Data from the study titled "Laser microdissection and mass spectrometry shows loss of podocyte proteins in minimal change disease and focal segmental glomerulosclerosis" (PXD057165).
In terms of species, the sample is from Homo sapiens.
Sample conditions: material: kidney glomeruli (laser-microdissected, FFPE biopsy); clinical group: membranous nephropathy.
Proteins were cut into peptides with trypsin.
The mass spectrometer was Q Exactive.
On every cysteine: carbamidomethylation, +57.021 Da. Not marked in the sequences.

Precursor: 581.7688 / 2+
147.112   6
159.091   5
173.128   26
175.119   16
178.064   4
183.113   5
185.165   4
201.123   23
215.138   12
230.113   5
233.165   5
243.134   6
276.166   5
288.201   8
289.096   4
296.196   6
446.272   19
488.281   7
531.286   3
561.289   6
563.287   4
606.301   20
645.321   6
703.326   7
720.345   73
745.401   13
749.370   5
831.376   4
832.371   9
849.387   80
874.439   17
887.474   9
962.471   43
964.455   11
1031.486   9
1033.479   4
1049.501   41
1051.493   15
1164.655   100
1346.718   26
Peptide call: CQEAWALER (fairly confident, 90%)
Chemical formula: C49H75N15O16S
Monoisotopic mass: 1161.5237 Da
Precursor error: -0.6 ppm
Protein match: Rho family-interacting cell polarization regulator 1 (RIPOR1, Q6ZS17)
Observed mass: 1161.523 Da
Labelled peaks: 175.119 is y1 +R, 488.281 is y4 +ALE, 745.401 is y6 +AW, 874.439 is y7 +E, 289.096 is b2 +CQ, 159.091 is Imm-W